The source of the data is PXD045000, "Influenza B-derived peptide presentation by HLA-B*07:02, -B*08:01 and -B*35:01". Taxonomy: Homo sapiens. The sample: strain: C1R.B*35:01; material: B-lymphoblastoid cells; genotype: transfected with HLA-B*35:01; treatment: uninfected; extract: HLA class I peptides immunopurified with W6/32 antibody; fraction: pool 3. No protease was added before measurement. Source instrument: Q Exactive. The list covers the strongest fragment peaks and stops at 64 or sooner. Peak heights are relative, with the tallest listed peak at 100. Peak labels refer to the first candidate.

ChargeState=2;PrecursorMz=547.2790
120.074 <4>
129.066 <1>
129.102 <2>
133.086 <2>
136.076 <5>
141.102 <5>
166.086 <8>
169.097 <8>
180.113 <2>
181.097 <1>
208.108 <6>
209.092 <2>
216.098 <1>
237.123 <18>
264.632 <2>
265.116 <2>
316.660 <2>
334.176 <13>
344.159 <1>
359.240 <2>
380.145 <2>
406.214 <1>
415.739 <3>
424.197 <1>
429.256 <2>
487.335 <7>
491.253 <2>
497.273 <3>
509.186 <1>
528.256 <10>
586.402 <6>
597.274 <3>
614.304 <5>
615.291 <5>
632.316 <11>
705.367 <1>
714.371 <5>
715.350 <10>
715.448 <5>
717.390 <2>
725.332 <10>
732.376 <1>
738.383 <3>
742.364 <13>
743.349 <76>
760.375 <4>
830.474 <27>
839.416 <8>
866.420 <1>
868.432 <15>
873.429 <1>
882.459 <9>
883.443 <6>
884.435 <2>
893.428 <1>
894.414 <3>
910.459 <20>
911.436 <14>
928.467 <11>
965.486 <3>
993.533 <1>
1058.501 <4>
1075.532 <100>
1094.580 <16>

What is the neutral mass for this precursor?
1092.543 Da, which is the difference m/z − 1.00728 multiplied by 2.

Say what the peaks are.
y1 +F 166.086 | y2 +A 237.123 | y3 +P 334.176 | y6 +RSQ 705.367 | y7 +Y 868.432 | y8 +P 965.486 | b5 632.316 | b5++ 316.660 | b6 +Q 760.375 | b8 +PA 928.467 | b2-H2O 208.108 | b2-NH3 209.092 | b4-NH3 528.256 | b4-NH3++ 264.632 | b5-H2O 614.304 | b5-NH3 615.291 | b6-H2O 742.364 | b6-NH3 743.349 | b7-H2O 839.416 | b8-H2O 910.459 | b8-NH3 911.436 | a6 732.376 | internal-PA-CO 141.102 | internal-PA 169.097 | internal-SQ 216.098 | imm. Y 136.076

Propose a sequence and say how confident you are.
QPYRSQPAF
Probability: 0.99

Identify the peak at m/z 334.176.
For m/z 334.176, the assignment is y3: the last 3 residues (PAF), charge 1+.

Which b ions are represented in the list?
b5, b6 and b8.

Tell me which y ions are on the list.
y1, y2, y3, y6, y7 and y8.